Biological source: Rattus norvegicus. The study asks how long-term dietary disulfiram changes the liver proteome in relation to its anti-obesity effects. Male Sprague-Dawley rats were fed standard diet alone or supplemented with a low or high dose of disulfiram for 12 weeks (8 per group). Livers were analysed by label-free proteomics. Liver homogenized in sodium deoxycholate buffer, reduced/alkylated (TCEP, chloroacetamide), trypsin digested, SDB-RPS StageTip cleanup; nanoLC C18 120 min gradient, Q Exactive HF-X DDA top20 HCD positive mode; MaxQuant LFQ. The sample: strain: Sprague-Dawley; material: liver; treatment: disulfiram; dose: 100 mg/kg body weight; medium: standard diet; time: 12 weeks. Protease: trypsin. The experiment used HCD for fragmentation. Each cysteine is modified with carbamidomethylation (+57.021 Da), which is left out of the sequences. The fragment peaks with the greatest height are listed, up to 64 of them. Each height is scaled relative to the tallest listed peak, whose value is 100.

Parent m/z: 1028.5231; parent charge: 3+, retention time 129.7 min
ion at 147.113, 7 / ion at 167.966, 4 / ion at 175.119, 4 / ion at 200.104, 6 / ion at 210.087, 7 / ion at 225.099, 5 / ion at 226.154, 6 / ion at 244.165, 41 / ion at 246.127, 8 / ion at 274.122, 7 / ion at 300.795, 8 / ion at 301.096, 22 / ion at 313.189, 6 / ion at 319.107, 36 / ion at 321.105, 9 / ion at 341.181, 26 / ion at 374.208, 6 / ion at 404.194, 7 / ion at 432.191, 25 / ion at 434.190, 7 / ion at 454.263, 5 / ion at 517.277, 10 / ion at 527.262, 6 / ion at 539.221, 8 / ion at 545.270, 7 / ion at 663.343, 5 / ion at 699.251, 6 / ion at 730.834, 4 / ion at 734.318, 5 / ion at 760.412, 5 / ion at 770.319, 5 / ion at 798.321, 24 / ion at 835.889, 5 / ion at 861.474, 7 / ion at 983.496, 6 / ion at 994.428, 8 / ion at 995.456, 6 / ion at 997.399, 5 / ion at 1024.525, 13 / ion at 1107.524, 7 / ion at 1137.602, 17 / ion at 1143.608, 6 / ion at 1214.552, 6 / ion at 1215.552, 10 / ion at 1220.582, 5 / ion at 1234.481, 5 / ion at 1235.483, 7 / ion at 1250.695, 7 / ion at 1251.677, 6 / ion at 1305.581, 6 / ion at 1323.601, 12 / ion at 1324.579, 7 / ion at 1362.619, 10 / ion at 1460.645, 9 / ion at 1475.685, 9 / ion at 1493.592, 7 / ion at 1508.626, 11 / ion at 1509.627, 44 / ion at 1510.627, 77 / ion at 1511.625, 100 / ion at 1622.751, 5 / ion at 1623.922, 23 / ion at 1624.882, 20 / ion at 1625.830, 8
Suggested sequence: AQSHDCVPVLSEHPLYILYTSGTTGLPK, 99%
Chemical formula: C138H215N35O43S
Mass error: +1.3 ppm
Explained intensity: 31%
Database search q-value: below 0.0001
Protein match: Acyl-CoA synthetase short-chain family member 3, mitochondrial (Acss3, A0A0G2K047)
Species: Rattus norvegicus
Precursor neutral mass: 3082.547 Da
Fragment ions:
ion	m/z
y_1	147.113
b_2	200.104
y_2-H2O	226.154
y_2	244.165
int(PLY)	374.208
b_5	539.221
b_10-H2O(2+)	545.270
int(PVLSEH)	663.343
b_6	699.251
b_13(2+)	730.834
y_8	760.412
a_7	770.319
b_7	798.321
b_15(2+)	835.889
y_9	861.474
b_9	994.428
y_10	1024.525
b_10	1107.524
y_11	1137.602
y_21(2+)	1143.608
y_12	1250.695
b_12-H2O	1305.581
b_12	1323.601
b_13	1460.645
y_15	1623.922
Probable co-eluting peptide: GTCILPSVNDMMDDIDEK (2+), giving b_3 319.107, b_4 432.191, y_6 734.318, y_13 1508.626